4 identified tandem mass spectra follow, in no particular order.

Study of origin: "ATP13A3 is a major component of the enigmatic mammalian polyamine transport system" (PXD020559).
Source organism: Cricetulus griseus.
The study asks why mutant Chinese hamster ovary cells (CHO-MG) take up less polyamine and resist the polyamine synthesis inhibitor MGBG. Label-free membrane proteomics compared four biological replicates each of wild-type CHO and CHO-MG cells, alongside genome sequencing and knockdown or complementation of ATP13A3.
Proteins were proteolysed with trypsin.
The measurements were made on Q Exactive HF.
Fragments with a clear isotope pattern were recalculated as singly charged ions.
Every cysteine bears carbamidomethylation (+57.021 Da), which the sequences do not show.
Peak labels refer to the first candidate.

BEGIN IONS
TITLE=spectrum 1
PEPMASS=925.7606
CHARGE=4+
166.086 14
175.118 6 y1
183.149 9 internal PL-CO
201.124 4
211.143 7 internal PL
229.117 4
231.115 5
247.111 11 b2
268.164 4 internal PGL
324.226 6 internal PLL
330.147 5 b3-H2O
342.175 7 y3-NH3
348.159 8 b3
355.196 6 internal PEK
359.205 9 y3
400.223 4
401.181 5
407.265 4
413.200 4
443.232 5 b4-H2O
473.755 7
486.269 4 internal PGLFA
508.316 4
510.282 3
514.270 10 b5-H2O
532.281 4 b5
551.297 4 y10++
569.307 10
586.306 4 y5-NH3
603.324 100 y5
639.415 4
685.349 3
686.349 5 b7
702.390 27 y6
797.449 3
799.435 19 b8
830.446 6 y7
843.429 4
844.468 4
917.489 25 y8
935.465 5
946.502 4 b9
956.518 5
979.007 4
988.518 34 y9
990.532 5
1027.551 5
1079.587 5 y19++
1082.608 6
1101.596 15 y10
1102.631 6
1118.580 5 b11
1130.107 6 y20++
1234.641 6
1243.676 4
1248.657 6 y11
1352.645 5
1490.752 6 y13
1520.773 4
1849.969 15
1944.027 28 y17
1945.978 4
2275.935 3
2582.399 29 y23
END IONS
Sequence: VM(ox)TIAPGLFATPLLTTLPEKVQNFLASQVPFPSR - 99%
Modifications: oxidation on M2; Order not shown by the fragments: V1-M2, I4-A5, P6-G7, A10-T11, P12-L14, T16-L17, P18-V21, Q22-N23, P30-F31, P32-S33

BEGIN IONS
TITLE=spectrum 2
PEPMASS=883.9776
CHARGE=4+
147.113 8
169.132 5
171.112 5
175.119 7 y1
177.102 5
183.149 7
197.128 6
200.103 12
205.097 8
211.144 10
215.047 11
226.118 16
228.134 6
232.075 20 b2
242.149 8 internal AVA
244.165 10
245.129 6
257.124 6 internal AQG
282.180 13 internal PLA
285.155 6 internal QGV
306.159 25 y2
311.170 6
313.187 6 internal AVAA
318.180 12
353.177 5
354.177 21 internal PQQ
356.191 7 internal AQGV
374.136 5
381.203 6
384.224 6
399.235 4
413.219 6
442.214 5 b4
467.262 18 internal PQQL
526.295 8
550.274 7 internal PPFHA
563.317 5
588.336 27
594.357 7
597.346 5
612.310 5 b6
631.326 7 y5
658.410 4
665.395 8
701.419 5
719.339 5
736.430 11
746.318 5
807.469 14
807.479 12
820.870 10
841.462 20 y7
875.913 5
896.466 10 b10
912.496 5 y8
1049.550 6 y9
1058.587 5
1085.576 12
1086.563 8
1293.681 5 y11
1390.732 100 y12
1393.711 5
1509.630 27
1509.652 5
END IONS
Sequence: ACPLAVAAAAAAVAAQGVPQQLLPPFHAPLPIDMR - 90%
Modifications: only the fixed ones; Protein's organism: Cricetulus griseus; Order not shown by the fragments: A1-C2, P3-L4, A5-V6, A11-L23, P25-F26, P29-L30, P31-D33

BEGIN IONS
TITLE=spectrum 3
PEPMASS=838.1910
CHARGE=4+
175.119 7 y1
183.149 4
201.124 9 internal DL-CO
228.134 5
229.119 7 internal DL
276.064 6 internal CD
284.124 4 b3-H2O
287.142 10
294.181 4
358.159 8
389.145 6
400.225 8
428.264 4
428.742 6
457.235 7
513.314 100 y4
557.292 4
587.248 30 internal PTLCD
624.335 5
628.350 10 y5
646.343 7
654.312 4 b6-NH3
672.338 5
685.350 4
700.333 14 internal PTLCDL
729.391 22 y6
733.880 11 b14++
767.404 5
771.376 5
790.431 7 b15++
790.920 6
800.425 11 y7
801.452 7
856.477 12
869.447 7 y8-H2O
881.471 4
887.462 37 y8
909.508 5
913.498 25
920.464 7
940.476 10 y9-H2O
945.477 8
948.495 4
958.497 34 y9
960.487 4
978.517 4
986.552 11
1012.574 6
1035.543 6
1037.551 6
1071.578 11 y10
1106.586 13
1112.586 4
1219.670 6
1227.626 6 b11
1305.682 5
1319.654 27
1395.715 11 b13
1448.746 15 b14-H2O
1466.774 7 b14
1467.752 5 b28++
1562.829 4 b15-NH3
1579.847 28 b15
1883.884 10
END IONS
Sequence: ATEQLQTALRDPAALPTLCDLLASATDPQIR - 90%
Modifications: only the fixed ones; Protein's organism: Cricetulus griseus; Order not shown by the fragments: A1-D11, P12-A13, P16-L21, Q29-I30

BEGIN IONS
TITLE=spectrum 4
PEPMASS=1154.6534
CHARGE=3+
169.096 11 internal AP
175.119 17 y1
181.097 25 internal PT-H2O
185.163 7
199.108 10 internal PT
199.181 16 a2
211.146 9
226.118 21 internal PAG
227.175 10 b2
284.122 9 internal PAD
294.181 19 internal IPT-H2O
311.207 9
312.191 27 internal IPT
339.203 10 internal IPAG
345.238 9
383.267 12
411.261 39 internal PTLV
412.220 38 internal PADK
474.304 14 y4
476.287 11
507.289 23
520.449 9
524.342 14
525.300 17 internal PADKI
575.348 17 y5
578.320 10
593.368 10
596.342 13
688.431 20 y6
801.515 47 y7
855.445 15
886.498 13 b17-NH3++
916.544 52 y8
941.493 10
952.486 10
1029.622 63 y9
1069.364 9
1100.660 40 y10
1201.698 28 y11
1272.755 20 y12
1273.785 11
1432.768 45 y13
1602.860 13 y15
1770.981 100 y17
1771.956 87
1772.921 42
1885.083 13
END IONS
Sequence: LIPTLVSIMQAPADKIPAGLCATAIDILTTVVR - 90%
Modifications: only the fixed ones; Order not shown by the fragments: P3-I16, P17-A18, G19-L20, T30-V32